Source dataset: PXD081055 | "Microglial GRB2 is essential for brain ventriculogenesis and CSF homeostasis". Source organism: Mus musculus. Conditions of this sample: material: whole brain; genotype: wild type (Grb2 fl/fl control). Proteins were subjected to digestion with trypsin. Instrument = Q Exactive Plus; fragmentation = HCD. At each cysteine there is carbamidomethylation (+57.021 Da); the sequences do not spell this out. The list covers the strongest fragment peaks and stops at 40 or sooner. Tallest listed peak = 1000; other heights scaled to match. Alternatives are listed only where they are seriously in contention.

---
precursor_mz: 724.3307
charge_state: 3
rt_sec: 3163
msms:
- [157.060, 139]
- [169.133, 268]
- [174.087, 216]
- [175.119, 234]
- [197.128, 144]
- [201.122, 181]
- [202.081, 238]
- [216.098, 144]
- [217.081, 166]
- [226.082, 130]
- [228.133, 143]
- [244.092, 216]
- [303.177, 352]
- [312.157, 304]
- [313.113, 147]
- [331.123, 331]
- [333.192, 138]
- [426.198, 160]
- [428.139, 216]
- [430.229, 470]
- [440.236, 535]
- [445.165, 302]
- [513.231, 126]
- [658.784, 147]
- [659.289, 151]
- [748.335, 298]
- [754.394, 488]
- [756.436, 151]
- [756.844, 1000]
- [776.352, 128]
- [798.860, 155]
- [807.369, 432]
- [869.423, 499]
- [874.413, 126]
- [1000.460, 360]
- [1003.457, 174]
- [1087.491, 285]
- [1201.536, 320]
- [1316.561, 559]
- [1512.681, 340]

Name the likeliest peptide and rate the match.
* NSQDITPVDNSMDSNIHQR (very high)

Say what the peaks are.
175.119 → y1
303.177 → y2
440.236 → y3
754.394 → y6
869.423 → y7
1000.460 → y8
1087.491 → y9
1201.536 → y10
1316.561 → y11
658.784 → y11++
1512.681 → y13
756.844 → y13++
807.369 → y14++
202.081 → b2
445.165 → b4
748.335 → y13-NH3++
798.860 → y14-NH3++
313.113 → b3-NH3
428.139 → b4-NH3
174.087 → a2
169.133 → int(PV-CO)
197.128 → int(PV)
216.098 → int(SQ)
228.133 → int(NI)
244.092 → int(QD)
312.157 → int(PVD)
331.123 → int(SQD)
426.198 → int(PVDN)
513.231 → int(PVDNS)
659.289 → y11++ 13C